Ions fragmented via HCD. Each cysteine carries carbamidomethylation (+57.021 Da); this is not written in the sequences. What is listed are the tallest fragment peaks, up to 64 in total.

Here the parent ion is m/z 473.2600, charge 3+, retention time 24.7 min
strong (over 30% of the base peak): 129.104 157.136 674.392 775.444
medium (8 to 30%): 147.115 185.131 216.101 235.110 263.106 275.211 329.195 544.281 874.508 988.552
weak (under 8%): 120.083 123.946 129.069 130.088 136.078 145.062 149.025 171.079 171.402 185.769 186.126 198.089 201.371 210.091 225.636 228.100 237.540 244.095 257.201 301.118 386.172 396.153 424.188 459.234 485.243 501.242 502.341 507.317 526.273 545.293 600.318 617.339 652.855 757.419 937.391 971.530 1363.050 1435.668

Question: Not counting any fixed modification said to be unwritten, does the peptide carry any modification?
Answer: No.

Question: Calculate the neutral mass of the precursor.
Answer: 1416.758 Da, from (m/z − 1.00728) × 3.

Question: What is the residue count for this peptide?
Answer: The peptide is 14 residues long.

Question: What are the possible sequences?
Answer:
#1 IAGSTNVTGDQVKK [high]

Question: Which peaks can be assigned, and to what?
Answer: 129.069 = internal AG, 129.104 = y_1-H2O, 130.088 = y_1-NH3, 145.062 = internal GS, 147.115 = y_1, 157.136 = a_2, 185.131 = b_2, 198.089 = internal TN-H2O, 216.101 = internal TN, 244.095 = internal DQ, 257.201 = y_2-H2O, 275.211 = y_2, 301.118 = internal GDQ, 502.341 = y_4, 526.273 = b_6-H2O, 544.281 = b_6, 617.339 = y_12^2+, 652.855 = y_13^2+, 674.392 = y_6, 757.419 = y_7-H2O, 775.444 = y_7, 874.508 = y_8, 971.530 = y_9-NH3, 988.552 = y_9

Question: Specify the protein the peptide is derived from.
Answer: Fructose-1,6-bisphosphatase 1 (FBP1, P09467), residues 60 to 73.

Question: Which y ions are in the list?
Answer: y1, y2, y4, y6, y7, y8, y9, y12 and y13.

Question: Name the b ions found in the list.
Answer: b2 and b6.

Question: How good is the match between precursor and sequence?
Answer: The theoretical value, m/z 473.2597, yields a relative error of +0.6 ppm.